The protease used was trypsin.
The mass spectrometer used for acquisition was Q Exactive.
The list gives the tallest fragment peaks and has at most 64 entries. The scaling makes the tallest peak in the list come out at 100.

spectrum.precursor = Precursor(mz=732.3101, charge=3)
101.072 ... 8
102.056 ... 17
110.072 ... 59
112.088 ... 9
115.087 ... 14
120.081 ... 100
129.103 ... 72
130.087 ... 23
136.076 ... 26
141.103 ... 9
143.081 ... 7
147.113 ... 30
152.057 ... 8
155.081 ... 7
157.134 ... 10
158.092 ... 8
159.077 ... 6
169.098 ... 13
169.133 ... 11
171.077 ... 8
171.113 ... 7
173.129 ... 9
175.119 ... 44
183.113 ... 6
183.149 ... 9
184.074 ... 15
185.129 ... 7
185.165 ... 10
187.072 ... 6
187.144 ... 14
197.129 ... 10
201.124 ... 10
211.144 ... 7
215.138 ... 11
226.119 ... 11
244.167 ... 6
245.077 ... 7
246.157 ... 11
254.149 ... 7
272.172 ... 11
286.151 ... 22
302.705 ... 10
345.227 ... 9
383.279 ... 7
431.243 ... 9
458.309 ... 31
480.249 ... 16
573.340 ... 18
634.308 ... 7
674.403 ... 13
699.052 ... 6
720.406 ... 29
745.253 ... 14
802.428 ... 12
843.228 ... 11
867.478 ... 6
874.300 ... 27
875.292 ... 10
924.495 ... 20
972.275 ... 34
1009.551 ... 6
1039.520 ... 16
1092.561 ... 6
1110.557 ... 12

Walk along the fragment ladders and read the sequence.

The precursor is at m/z 732.3101, its charge is 3+, and its neutral mass is 2193.908 Da.

y series, C-terminal end first, starting from the mass of water plus a proton (19.018):
y1 175.119: +156.101 = R
y2 246.157: +71.038 = A
y3 345.227: +99.070 = V
y4 458.309: +113.082 = L/I
y5 573.340: +115.031 = D
y6 720.406: +147.066 = F
y7 867.478: +147.072 = F
y8 924.495: +57.017 = G
y9 1039.520: +115.025 = D
y10 1110.557: +71.037 = A
Step from the final y ion to the whole peptide (MH+): 1084.36 = a stretch that the mass alone does not identify

b series, read from the N-terminus, starting from a proton (1.007):
b2 286.151: +285.144 = maybe E + R, or V + W; order not shown
b(n) 843.228: +557.077 = a stretch that the mass alone does not identify
b(n) 972.275: +129.047 = E

The complement of y 1110.557 lies 113.09 from b 972.275: L/I

Combined: {285.144}{557.077}ELADGFFDLVAR. These steps give only the mass of each gap. L = Leu or Ile.

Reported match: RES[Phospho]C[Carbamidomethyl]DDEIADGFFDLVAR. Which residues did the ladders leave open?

- RE: calculated 285.144, observed 285.144
- S[Phospho]C[Carbamidomethyl]DD: calculated 557.083, observed 557.077
Whole peptide: calculated 2193.904 Da, measured 2193.908.

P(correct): 0.99
Assignments: 102.056 = E immonium, 112.088 = R-NH3 immonium, 120.081 = F immonium, 157.134 = internal IA-CO, 158.092 = y1-NH3, 159.077 = internal AD-CO, 171.113 = internal VA, 175.119 = y1, 185.129 = internal IA, 187.072 = internal AD, 245.077 = internal DE, 246.157 = y2, 286.151 = b2, 345.227 = y3, 458.309 = y4, 573.340 = y5, 720.406 = y6, 745.253 = b6-H3PO4, 843.228 = b6, 867.478 = y7, 874.300 = b7-H3PO4, 924.495 = y8, 972.275 = b7, 1039.520 = y9, 1092.561 = y10-H2O, 1110.557 = y10